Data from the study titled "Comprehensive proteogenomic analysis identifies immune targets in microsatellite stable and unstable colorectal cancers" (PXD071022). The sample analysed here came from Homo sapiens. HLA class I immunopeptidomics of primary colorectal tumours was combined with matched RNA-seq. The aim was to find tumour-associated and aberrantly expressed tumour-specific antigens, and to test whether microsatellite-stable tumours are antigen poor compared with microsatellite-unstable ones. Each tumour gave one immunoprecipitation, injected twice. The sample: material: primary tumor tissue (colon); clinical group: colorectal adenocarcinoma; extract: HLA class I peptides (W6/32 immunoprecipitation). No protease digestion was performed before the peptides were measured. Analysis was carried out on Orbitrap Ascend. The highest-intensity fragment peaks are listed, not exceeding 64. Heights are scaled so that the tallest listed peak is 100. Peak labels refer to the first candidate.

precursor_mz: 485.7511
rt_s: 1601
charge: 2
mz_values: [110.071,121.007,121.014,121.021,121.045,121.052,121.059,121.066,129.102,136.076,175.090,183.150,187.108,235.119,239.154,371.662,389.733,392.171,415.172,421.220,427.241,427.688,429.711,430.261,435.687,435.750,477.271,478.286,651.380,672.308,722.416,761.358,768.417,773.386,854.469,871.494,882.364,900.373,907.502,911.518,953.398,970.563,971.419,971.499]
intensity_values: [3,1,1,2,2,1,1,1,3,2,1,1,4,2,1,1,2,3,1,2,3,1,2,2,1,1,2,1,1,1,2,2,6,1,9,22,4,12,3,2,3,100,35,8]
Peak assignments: 187.108: y2+ +PA | 421.220: y4+ +PH | 768.417: y7+ +PLH | 175.090: a2+ | 110.071: imm. H
Top candidate: MAPLHPHPA (prob. 90%)
Formula: C44H67N13O10S; Calculated monoisotopic mass: 969.4855 Da; Precursor error: +2.3 ppm; Bonds covered: 3 of 8; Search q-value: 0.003; Taxon: Homo sapiens; Order not fixed by the main ion series: M1-A2, P3-H5, P6-H7, P8-A9